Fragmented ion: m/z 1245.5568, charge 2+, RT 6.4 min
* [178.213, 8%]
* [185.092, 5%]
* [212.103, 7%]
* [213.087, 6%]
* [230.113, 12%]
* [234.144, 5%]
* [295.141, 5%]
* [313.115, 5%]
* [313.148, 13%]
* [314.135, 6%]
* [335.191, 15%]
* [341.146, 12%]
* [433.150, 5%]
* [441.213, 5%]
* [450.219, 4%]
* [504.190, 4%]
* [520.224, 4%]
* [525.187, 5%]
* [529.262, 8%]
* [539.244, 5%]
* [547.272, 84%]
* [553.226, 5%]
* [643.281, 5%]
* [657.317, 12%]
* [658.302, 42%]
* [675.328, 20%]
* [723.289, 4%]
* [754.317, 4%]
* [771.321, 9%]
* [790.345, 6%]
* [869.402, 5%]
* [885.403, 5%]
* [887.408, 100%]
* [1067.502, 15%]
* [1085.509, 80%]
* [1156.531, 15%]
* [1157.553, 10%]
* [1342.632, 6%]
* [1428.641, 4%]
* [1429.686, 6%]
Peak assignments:
  234.14 y(2)+ +SK
  335.19 y(3)+ +T
  450.22 y(4)+ +D
  547.27 y(5)+ +P
  675.33 y(6)+ +Q
  887.41 y(8)+ +PD
  1085.51 y(10)+ +PT
  230.11 b(3)+ +GAT
  529.26 y(5)-H2O+
  657.32 y(6)-H2O+
  658.30 y(6)-NH3+
  869.40 y(8)-H2O+
  1067.50 y(10)-H2O+
  212.10 b(3)-H2O+
  313.15 b(4)-H2O+
  771.32 b(8)-H2O+
  185.09 int PD-CO
  213.09 int PD
  314.14 int TPD
  341.15 int PDQ
  433.15 int C[Carbamidomethyl]SGQ
  539.24 int PTPDQ
  553.23 int PDQPD
Best candidate: GATTQNSEIC[Carbamidomethyl]SGQAPTPDQPDTSK
Confidence: probable
Mods: carbamidomethylation on C10
Chemical formula: C99H160N30O43S
Calculated mass: 2489.0976 Da
Precursor error: +0.6 ppm

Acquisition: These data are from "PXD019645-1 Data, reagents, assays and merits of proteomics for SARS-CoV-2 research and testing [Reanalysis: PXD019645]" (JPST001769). Peptides were generated by digestion with trypsin. Data were collected on Orbitrap Fusion Lumos.